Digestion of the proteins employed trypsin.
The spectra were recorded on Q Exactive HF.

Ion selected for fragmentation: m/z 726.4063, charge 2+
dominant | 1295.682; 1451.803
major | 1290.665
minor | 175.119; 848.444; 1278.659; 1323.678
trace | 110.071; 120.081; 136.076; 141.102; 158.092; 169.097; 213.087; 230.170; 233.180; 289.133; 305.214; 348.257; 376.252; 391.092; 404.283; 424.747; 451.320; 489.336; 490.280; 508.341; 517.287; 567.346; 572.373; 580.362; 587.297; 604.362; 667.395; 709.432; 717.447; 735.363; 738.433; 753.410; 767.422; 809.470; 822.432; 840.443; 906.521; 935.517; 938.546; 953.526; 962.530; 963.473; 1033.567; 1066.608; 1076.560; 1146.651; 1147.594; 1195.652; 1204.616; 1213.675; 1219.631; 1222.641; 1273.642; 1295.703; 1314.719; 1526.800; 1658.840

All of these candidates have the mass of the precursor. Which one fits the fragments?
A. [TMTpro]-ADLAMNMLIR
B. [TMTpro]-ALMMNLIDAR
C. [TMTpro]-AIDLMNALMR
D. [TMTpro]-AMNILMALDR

It's C: [TMTpro]-AIDLMNALMR.

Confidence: 99%
Fragment assignments: y1 (175.119) | y4 (490.280) | y6 (735.363) | y7 (848.444) | y8 (963.473) | y9 (1076.560) | b1 (376.252) | b2 (489.336) | b3 (604.362) | b4 (717.447) | b6 (962.530) | b7 (1033.567) | b8 (1146.651) | y1-NH3 (158.092) | y2-NH3 (289.133) | y5-NH3 (587.297) | a1 (348.257) | prec (1451.803) | whole tag (305.214)